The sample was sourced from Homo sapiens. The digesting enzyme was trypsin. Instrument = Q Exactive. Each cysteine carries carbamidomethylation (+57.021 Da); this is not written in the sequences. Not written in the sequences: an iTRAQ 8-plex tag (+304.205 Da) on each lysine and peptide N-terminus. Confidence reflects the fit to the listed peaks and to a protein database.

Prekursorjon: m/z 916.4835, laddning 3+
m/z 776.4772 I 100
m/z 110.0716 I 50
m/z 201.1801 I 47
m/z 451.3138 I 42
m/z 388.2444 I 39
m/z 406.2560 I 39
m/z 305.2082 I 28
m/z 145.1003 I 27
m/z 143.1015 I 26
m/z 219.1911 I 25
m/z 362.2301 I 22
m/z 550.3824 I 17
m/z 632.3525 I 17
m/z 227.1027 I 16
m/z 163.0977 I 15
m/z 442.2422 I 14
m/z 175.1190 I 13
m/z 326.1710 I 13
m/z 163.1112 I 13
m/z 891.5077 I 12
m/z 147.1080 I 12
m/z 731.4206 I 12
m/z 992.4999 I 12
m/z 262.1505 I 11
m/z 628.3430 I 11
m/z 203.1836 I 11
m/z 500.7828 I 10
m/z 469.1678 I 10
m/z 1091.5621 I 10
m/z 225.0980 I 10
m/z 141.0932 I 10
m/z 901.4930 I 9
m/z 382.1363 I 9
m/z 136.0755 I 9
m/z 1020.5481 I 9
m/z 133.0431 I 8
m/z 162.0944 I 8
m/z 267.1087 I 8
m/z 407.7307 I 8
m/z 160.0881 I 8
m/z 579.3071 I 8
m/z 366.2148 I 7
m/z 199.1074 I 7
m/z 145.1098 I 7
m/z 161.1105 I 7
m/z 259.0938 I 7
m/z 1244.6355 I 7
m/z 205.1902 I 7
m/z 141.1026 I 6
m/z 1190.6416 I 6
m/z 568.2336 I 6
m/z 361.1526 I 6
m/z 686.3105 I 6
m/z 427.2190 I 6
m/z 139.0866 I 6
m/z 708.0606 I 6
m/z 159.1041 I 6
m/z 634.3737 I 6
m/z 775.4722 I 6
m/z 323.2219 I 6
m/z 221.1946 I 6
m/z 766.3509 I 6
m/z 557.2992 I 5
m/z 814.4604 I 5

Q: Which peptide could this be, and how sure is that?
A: {"TPEVTCVVVDVSHEDPEVK": 0.99}

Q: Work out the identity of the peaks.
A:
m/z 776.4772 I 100 [y_4]
m/z 110.0716 I 50 [immonium H]
m/z 201.1801 I 47 [?]
m/z 451.3138 I 42 [y_1]
m/z 388.2444 I 39 [?]
m/z 406.2560 I 39 [b_1]
m/z 305.2082 I 28 [?]
m/z 145.1003 I 27 [?]
m/z 143.1015 I 26 [?]
m/z 219.1911 I 25 [?]
m/z 362.2301 I 22 [?]
m/z 550.3824 I 17 [y_2]
m/z 632.3525 I 17 [b_3]
m/z 227.1027 I 16 [?]
m/z 163.0977 I 15 [?]
m/z 442.2422 I 14 [?]
m/z 175.1190 I 13 [?]
m/z 326.1710 I 13 [internal PEV]
m/z 163.1112 I 13 [?]
m/z 891.5077 I 12 [y_5]
m/z 147.1080 I 12 [?]
m/z 731.4206 I 12 [b_4]
m/z 992.4999 I 12 [b_6]
m/z 262.1505 I 11 [?]
m/z 628.3430 I 11 [?]
m/z 203.1836 I 11 [?]
m/z 500.7828 I 10 [?]
m/z 469.1678 I 10 [internal SHED]
m/z 1091.5621 I 10 [b_7]
m/z 225.0980 I 10 [?]
m/z 141.0932 I 10 [?]
m/z 901.4930 I 9 [?]
m/z 382.1363 I 9 [internal HED]
m/z 136.0755 I 9 [?]
m/z 1020.5481 I 9 [y_6]
m/z 133.0431 I 8 [immonium C(cam)]
m/z 162.0944 I 8 [?]
m/z 267.1087 I 8 [?]
m/z 407.7307 I 8 [?]
m/z 160.0881 I 8 [?]
m/z 579.3071 I 8 [y_7²⁺]
m/z 366.2148 I 7 [?]
m/z 199.1074 I 7 [?]
m/z 145.1098 I 7 [?]
m/z 161.1105 I 7 [?]
m/z 259.0938 I 7 [?]
m/z 1244.6355 I 7 [y_8]
m/z 205.1902 I 7 [?]
m/z 141.1026 I 6 [?]
m/z 1190.6416 I 6 [b_8]
m/z 568.2336 I 6 [?]
m/z 361.1526 I 6 [internal VTC]
m/z 686.3105 I 6 [internal PEVTCV]
m/z 427.2190 I 6 [internal PEVT]
m/z 139.0866 I 6 [?]
m/z 708.0606 I 6 [?]
m/z 159.1041 I 6 [?]
m/z 634.3737 I 6 [?]
m/z 775.4722 I 6 [?]
m/z 323.2219 I 6 [?]
m/z 221.1946 I 6 [?]
m/z 766.3509 I 6 [?]
m/z 557.2992 I 5 [?]
m/z 814.4604 I 5 [b_5-H2O]

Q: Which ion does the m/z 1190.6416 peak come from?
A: The ion b_8 accounts for m/z 1190.6416: the first 8 residues (TPEVTCVV), charge 1+.

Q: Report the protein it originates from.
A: Immunoglobulin gamma-1 heavy chain (P0DOX5), residues 258 to 276; it is shared, with other genes numbering 1.

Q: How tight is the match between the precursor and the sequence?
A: m/z (calc) = 916.4842; error = -0.8 ppm.